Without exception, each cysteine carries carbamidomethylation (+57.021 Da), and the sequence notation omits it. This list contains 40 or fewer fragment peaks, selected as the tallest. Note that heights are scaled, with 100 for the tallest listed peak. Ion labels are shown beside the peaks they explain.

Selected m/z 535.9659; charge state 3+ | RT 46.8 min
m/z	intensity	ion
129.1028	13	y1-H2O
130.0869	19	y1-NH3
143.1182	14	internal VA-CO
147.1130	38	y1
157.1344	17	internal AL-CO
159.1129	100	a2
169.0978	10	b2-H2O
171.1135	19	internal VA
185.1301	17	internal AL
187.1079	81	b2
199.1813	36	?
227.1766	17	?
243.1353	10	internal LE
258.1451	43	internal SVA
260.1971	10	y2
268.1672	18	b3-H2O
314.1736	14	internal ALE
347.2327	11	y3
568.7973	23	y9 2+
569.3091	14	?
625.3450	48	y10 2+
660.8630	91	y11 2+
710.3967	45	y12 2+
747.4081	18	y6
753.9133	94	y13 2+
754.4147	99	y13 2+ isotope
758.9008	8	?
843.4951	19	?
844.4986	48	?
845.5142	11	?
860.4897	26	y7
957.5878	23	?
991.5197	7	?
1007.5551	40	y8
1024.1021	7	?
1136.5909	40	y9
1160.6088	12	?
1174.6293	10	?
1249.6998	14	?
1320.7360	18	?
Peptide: VSVALEFLDRESIK
Est. probability: 0.99
Chemical formula: C72H120N18O23
Error: -0.9 ppm
Precursor neutral mass: 1604.876 Da

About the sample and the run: The origin of the sample is Homo sapiens. Fragmentation used: HCD.